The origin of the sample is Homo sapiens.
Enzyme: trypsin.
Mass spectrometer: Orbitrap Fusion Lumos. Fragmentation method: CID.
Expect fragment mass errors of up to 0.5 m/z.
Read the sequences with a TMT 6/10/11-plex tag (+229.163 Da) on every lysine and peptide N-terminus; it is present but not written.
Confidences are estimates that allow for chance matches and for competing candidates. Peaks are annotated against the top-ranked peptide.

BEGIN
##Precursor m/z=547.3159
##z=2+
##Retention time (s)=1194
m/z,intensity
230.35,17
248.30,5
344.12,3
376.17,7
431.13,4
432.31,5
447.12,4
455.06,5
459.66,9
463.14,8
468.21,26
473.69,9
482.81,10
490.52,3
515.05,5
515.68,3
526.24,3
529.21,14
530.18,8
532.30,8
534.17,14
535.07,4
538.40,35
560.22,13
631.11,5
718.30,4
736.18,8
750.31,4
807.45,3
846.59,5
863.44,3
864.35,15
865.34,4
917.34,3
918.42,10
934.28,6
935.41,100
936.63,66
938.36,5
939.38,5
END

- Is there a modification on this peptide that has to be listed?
  No.

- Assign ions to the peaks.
  344.12 [b2]; 376.17 [y1]; 431.13 [b3]; 463.14 [y2]; 534.17 [y3]; 535.07 [y3 isotope]; 538.40 [precursor-H2O^2]; 560.22 [b4]; 631.11 [b5]; 718.30 [b6]; 750.31 [y5]

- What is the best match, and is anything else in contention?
  - GGSEASK (0.99)